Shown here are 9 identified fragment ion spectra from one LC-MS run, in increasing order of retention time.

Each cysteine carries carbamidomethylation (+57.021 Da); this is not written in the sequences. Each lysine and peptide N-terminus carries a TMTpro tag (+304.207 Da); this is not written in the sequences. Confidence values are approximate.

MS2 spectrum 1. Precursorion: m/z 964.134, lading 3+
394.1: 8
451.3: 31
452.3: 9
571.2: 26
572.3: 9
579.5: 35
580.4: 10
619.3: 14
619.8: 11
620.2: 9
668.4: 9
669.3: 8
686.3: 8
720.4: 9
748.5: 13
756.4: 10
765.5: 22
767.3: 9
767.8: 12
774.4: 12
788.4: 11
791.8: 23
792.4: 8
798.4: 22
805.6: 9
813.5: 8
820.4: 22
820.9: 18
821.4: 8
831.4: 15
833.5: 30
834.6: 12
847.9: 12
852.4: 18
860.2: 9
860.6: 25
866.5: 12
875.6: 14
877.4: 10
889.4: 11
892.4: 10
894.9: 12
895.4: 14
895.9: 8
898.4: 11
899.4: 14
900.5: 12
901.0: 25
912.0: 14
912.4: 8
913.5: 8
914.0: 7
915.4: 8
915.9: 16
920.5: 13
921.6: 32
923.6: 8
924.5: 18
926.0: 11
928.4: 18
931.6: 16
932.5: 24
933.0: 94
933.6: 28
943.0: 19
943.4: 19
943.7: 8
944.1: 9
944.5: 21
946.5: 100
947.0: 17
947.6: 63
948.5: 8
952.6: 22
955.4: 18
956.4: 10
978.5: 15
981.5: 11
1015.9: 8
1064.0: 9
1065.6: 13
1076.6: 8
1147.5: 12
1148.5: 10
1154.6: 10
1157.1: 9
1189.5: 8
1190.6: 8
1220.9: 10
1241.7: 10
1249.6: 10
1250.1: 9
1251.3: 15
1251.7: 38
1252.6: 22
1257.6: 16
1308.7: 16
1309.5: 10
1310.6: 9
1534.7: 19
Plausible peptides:
1. QSVEETSGEGPEVEM[+15.9949]ESWQK	0.99
Modified residues: oxidation on M15
Calculated monoisotopic mass: 2889.3835 Da
Explained intensity: 30%
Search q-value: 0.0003
Peak annotations: [(451.3, "y1"), (579.5, "y2"), (765.5, "y3"), (852.4, "y4"), (981.5, "y5"), (1257.6, "y7"), (791.8, "y10²⁺"), (820.4, "y11²⁺"), (913.5, "y13²⁺"), (619.3, "b3"), (748.5, "b4"), (877.4, "b5"), (978.5, "b6"), (1065.6, "b7"), (1251.7, "b9"), (1308.7, "b10"), (1534.7, "b12"), (767.8, "b12²⁺"), (946.5, "b15-H2O²⁺"), (452.3, "y1 13C"), (580.4, "y2 13C"), (1252.6, "b9 13C"), (1309.5, "b10 13C")]

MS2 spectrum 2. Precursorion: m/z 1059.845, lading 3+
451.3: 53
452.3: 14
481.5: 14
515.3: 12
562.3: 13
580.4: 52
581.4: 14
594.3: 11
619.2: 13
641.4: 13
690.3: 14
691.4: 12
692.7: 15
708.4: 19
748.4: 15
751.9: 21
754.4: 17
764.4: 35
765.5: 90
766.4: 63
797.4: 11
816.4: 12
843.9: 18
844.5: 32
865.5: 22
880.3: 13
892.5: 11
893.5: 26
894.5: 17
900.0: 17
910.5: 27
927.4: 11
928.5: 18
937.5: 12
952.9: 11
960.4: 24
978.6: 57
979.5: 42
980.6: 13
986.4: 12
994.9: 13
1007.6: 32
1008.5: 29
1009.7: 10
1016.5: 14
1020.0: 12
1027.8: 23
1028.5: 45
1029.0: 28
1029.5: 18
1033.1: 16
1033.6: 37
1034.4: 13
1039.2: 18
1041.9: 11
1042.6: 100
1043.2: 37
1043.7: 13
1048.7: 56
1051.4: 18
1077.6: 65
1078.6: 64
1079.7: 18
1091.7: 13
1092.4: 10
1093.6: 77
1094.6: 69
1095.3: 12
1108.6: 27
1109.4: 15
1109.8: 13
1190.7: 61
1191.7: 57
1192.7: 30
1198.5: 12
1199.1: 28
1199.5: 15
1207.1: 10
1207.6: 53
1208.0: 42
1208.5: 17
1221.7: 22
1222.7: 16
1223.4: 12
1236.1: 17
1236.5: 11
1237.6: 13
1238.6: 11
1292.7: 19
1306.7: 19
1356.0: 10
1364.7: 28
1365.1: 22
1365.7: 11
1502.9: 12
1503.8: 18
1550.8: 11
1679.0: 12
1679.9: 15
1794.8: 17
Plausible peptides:
1. GSVSETIVIDDEEDM[+15.9949]ETNQGQEK	0.99
Modified residues: oxidation on M15
Calculated monoisotopic mass: 3176.5164 Da
Explained intensity: 35%
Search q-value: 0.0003
Peak annotations: [(451.3, "y1"), (580.4, "y2"), (708.4, "y3"), (765.5, "y4"), (893.5, "y5"), (1007.6, "y6"), (1108.6, "y7"), (1237.6, "y8"), (1208.0, "y18²⁺"), (1365.1, "y21²⁺"), (764.4, "b5"), (865.5, "b6"), (978.6, "b7"), (1077.6, "b8"), (1190.7, "b9"), (1679.0, "b13"), (1207.1, "b19²⁺"), (748.4, "y4-NH3"), (1091.7, "y16-H2O²⁺ or y7-NH3"), (452.3, "y1 13C"), (581.4, "y2 13C"), (894.5, "y5 13C"), (979.5, "b7 13C"), (1109.4, "y7 13C"), (1191.7, "b9 13C"), (1238.6, "y8 13C"), (1679.9, "b13 13C")]

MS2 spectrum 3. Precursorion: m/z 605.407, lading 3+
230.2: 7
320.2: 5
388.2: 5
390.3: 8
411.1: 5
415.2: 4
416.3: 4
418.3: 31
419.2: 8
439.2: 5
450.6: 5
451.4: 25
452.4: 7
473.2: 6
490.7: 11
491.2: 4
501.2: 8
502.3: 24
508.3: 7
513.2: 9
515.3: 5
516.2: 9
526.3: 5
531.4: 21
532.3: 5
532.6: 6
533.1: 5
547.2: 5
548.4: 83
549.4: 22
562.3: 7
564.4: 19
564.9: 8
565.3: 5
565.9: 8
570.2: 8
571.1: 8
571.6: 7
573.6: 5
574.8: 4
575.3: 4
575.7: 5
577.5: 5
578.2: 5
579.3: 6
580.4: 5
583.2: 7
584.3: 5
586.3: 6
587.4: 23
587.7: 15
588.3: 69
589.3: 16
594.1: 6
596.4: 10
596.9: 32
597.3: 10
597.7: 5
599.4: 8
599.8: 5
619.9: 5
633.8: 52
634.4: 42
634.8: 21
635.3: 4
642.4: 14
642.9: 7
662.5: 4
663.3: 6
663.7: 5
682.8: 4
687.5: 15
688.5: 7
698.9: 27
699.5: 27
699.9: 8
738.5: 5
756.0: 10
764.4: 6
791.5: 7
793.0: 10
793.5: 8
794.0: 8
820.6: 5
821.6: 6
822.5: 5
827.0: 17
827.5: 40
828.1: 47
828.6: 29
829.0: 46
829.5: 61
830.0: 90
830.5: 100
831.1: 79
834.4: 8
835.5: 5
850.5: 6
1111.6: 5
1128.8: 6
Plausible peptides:
1. IIGVFKPK	0.99
Modified residues: only the fixed ones
Calculated monoisotopic mass: 1813.2011 Da
Explained intensity: 27%
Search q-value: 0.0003
Peak annotations: [(451.4, "y1"), (548.4, "y2"), (564.4, "y4²⁺"), (642.4, "y6²⁺"), (698.9, "y7²⁺"), (531.4, "b2"), (588.3, "b3"), (687.5, "b4"), (633.8, "b6²⁺"), (390.3, "a1"), (418.3, "b1 or b5²⁺"), (452.4, "y1 13C"), (532.3, "b2 13C"), (549.4, "y2 13C"), (589.3, "b3 13C"), (688.5, "b4 13C")]

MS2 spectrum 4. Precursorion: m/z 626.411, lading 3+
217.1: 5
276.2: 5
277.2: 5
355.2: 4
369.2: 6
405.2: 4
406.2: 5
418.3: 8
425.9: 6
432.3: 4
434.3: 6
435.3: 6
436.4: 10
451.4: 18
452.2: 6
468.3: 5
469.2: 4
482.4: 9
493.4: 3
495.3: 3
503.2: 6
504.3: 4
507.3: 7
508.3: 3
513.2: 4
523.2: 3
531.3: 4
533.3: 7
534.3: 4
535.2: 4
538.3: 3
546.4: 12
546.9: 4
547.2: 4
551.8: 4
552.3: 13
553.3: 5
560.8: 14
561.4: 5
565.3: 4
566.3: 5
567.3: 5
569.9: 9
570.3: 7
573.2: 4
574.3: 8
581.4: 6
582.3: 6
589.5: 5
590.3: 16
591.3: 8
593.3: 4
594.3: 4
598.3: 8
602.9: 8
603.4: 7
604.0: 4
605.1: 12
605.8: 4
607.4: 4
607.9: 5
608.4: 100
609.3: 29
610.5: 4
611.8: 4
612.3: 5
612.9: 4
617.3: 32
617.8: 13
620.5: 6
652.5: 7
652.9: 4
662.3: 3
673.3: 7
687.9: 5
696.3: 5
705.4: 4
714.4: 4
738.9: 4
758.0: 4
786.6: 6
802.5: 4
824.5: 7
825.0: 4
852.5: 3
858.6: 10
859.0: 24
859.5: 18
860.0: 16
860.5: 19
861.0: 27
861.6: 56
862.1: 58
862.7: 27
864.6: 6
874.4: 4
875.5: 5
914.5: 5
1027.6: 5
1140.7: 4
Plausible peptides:
1. KILQLVATGAVR	0.90
Modified residues: only the fixed ones
Calculated monoisotopic mass: 1876.2119 Da
Explained intensity: 8%
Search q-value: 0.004
Peak annotations: [(503.2, "y5"), (574.3, "y6"), (673.3, "y7"), (786.6, "y8"), (914.5, "y9"), (1027.6, "y10"), (1140.7, "y11"), (482.4, "b3²⁺"), (546.4, "b4²⁺"), (602.9, "b5²⁺")]

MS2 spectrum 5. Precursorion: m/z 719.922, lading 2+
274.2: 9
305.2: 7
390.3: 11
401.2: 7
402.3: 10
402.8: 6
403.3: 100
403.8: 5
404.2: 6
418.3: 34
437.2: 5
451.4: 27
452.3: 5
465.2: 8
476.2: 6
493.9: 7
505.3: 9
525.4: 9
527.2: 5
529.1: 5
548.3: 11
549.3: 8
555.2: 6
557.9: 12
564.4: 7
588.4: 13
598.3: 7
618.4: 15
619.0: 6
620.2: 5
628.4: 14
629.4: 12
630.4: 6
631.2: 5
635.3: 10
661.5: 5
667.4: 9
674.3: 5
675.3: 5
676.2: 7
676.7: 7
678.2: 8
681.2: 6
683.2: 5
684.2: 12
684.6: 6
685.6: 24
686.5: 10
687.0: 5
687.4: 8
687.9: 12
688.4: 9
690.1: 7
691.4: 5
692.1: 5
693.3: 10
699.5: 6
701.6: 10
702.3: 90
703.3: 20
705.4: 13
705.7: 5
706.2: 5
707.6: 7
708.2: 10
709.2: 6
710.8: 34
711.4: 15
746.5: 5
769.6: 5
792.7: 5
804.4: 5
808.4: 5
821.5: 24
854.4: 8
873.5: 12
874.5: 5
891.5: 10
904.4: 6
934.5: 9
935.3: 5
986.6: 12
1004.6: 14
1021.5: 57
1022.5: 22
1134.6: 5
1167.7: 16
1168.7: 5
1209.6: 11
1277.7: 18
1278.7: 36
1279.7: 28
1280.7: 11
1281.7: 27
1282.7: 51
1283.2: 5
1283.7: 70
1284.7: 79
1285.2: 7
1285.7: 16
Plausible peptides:
1. ISLWSLYPR	0.99
Modified residues: only the fixed ones
Calculated monoisotopic mass: 1437.8305 Da
Explained intensity: 22%
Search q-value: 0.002
Peak annotations: [(548.3, "y4"), (635.3, "y5"), (821.5, "y6"), (934.5, "y7"), (1021.5, "y8"), (418.3, "b1"), (505.3, "b2"), (618.4, "b3"), (891.5, "b5"), (1004.6, "b6"), (1167.7, "b7"), (873.5, "b5-H2O"), (986.6, "b6-H2O"), (390.3, "a1"), (710.8, "precursor-H2O²⁺"), (874.5, "b5-H2O 13C"), (935.3, "y7 13C"), (1022.5, "y8 13C"), (1168.7, "b7 13C")]

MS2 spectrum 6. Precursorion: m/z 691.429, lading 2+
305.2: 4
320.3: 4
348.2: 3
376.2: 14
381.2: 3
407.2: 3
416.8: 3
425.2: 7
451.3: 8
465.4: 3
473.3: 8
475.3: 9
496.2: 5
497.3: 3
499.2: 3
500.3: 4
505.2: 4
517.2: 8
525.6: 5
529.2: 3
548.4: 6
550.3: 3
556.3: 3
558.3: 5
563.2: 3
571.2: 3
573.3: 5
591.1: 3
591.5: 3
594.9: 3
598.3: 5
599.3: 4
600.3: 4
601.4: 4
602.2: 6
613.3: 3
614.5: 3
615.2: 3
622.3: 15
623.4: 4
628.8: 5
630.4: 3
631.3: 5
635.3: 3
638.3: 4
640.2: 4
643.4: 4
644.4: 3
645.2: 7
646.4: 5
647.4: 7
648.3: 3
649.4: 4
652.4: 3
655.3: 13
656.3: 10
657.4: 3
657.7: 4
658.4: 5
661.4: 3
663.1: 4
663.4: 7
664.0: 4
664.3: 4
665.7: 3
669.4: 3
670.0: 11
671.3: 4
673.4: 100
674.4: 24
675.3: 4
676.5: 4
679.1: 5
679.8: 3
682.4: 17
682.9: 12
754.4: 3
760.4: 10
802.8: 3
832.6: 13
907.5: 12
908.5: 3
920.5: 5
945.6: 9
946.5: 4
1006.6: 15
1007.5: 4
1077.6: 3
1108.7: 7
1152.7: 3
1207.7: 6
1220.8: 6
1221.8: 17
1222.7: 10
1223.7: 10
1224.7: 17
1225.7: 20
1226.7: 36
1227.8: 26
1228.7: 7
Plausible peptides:
1. AVFPLLYVR	0.99
Modified residues: only the fixed ones
Calculated monoisotopic mass: 1380.8454 Da
Explained intensity: 21%
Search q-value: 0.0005
Peak annotations: [(550.3, "y4"), (663.4, "y5"), (760.4, "y6"), (907.5, "y7"), (1006.6, "y8"), (376.2, "b1"), (475.3, "b2"), (622.3, "b3"), (832.6, "b5"), (945.6, "b6"), (1108.7, "b7"), (1207.7, "b8"), (348.2, "a1"), (682.4, "precursor-H2O²⁺"), (623.4, "b3 13C"), (908.5, "y7 13C"), (946.5, "b6 13C"), (1007.5, "y8 13C")]

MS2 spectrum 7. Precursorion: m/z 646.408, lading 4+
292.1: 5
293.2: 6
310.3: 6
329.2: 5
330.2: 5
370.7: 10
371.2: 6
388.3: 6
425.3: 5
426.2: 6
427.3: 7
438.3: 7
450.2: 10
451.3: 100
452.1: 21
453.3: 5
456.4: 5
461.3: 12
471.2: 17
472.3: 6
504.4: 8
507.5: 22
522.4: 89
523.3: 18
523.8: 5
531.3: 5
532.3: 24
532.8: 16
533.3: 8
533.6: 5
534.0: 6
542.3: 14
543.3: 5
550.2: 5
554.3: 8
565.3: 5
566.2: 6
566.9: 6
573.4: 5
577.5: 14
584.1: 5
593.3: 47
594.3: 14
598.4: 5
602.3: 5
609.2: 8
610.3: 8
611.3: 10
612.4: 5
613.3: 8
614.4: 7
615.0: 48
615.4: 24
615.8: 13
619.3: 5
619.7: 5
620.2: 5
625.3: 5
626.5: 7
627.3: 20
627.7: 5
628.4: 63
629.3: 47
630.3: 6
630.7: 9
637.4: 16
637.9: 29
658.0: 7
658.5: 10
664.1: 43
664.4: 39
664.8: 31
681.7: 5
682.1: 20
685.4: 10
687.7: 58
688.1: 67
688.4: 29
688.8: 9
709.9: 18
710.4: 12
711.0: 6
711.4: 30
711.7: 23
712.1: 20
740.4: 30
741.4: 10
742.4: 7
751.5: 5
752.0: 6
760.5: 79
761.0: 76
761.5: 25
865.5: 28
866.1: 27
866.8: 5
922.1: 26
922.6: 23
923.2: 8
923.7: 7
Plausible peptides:
1. LAKPLSSLTPLIM[+15.9949]AAK	0.99
Modified residues: oxidation on M13
Calculated monoisotopic mass: 2581.6063 Da
Explained intensity: 31%
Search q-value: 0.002
Peak annotations: [(451.3, "y1"), (522.4, "y2"), (593.3, "y3"), (740.4, "y4"), (370.7, "y4²⁺"), (532.3, "y7²⁺"), (709.9, "b8²⁺"), (760.5, "b9²⁺"), (865.5, "b11²⁺"), (922.1, "b12²⁺"), (504.4, "y2-H2O"), (461.3, "a2 or b3²⁺"), (452.1, "y1 13C"), (523.3, "y2 13C"), (594.3, "y3 13C"), (741.4, "y4 13C")]

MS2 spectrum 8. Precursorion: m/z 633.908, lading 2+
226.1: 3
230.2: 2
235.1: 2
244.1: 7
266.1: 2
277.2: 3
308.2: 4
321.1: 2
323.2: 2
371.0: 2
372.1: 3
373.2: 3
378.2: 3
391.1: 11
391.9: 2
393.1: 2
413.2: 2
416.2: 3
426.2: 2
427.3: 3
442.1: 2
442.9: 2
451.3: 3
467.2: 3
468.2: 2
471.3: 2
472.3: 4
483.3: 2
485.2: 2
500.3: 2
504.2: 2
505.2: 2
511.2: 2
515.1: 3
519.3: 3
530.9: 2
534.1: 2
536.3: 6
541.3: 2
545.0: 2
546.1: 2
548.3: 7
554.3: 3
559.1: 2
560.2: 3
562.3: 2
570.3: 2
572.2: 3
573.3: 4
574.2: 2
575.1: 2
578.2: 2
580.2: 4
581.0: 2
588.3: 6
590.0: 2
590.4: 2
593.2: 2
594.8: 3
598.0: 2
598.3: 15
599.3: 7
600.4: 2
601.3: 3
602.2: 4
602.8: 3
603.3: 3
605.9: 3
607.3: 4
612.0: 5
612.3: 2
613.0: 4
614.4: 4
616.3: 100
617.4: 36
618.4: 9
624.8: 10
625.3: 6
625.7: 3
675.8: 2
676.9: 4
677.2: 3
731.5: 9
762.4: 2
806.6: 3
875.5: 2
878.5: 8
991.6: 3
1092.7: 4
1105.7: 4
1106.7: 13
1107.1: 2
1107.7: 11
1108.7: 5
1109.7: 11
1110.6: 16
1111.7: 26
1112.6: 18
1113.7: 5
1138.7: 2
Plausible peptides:
1. SILLFLTR	0.90
Modified residues: only the fixed ones
Calculated monoisotopic mass: 1265.8032 Da
Explained intensity: 9%
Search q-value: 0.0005
Peak annotations: [(536.3, "y4"), (505.2, "b2"), (731.5, "b4"), (878.5, "b5"), (991.6, "b6"), (1092.7, "b7"), (519.3, "y4-NH3"), (590.4, "a3"), (624.8, "precursor-H2O²⁺")]

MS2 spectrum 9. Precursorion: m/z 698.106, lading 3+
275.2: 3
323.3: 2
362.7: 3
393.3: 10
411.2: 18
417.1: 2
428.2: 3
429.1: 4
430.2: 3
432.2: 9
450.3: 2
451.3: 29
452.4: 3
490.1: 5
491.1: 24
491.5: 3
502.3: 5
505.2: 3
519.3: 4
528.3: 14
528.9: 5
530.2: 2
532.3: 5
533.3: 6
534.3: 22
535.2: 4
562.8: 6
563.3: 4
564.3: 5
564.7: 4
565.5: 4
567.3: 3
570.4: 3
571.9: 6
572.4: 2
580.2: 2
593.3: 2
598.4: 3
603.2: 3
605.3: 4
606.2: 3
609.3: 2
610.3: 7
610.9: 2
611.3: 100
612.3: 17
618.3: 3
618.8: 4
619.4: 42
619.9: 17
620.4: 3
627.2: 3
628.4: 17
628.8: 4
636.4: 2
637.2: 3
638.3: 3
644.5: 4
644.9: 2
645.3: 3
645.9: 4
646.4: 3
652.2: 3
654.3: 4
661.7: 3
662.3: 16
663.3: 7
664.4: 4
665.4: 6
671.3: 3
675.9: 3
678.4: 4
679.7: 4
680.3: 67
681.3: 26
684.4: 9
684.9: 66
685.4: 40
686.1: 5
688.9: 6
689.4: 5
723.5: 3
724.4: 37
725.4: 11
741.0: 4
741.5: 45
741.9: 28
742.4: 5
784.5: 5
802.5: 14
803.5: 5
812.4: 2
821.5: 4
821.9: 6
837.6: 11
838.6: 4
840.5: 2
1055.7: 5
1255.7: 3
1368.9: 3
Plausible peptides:
1. ILLGTPGVSLLICK	0.99
Modified residues: only the fixed ones
Calculated monoisotopic mass: 2091.2987 Da
Explained intensity: 46%
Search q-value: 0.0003
Peak annotations: [(451.3, "y1"), (611.3, "y2"), (724.4, "y3"), (837.6, "y4"), (645.9, "y9²⁺"), (644.5, "b3"), (802.5, "b5"), (1055.7, "b8"), (528.3, "b8²⁺"), (571.9, "b9²⁺"), (1255.7, "b10"), (628.4, "b10²⁺"), (1368.9, "b11"), (684.9, "b11²⁺"), (741.5, "b12²⁺"), (593.3, "y2-H2O"), (784.5, "b5-H2O"), (619.4, "b10-H2O²⁺"), (452.4, "y1 13C"), (612.3, "y2 13C"), (725.4, "y3 13C"), (803.5, "b5 13C"), (838.6, "y4 13C")]

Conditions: Source species: Homo sapiens. Conditions of this sample: strain: Ramos; material: cells; extract: streptavidin enrichment of probe-labelled proteins (protein-directed ABPP); method: TMT multiplex, MS3, Orbitrap; multiplexed conditions: DMSO or competitors FWG-1A, FWG-1B, FWG-2A, FWG-2B (50 µM, 3 h) followed by alkyne probes FWG-3A, FWG-3B, FWG-4A, FWG-4B (10 µM, 1 h); fraction: 03. Enzyme: trypsin. Acquired with CID fragmentation. Fragments were measured at unit resolution, so match them within 0.5 m/z.